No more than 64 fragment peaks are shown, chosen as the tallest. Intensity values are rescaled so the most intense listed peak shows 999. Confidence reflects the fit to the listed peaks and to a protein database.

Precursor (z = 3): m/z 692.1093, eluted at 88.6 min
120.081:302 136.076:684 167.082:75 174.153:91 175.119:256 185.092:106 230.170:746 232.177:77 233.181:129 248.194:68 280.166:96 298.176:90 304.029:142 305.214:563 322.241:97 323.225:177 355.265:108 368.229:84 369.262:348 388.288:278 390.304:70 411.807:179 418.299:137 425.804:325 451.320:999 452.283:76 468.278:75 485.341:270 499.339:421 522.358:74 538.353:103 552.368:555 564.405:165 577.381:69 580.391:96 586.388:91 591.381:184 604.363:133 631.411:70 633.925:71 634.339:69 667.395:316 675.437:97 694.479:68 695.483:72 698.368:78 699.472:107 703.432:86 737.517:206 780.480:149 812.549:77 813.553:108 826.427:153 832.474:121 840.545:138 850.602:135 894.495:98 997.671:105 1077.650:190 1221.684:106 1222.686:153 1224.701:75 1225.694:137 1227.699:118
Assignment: (+304.21)-K(+304.21)LFPSLLDTK(+304.21)
Confidence: confident
Mods: a TMTpro tag on the N-terminus, a TMTpro tag on K1 and a TMTpro tag on K10 | Species: Rattus norvegicus | Observed mass: 2073.306 Da | Order taken from the database: P4-S5
Peak assignments:
* 451.320 = y(1)+
* 552.368 = y(2)+
* 667.395 = y(3)+
* 780.480 = y(4)+
* 1077.650 = y(7)+
* 737.517 = b(1)+
* 369.262 = b(1)++
* 850.602 = b(2)+
* 425.804 = b(2)++
* 997.671 = b(3)+
* 499.339 = b(3)++
* 591.381 = b(5)++
* 280.166 = int. PSL-H2O
* 298.176 = int. PSL
* 120.081 = imm(F)
* 305.214 = tag ion

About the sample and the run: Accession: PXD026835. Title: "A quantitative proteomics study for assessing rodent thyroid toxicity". Derived from Rattus norvegicus. The sample: strain: Wistar (RjHan:WI), male; material: liver; fraction: 1. The proteins were cleaved with trypsin. Acquisition: HCD on Q Exactive HF.